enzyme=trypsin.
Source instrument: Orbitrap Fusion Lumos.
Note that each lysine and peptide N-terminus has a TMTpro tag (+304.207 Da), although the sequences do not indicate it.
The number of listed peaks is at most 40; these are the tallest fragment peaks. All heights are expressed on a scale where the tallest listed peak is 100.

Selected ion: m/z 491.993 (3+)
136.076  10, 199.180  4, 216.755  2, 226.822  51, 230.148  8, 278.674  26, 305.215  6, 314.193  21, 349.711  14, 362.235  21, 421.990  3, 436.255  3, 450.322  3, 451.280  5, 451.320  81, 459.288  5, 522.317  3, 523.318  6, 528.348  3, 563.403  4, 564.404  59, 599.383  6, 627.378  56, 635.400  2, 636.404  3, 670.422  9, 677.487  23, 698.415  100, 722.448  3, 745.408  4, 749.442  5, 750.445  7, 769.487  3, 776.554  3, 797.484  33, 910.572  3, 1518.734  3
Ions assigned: 451.320 [y1] | 564.404 [y2] | 677.487 [y3] | 797.484 [b4] | 910.572 [b5] | 769.487 [a4] | 305.215 [intact tag]
Top hit: HLLELIK
Assignment confidence: 40%
Lower-ranked matches: HILELLK 40%
The sequence fits with Ile and with Leu.
Observed mass: 1472.957 Da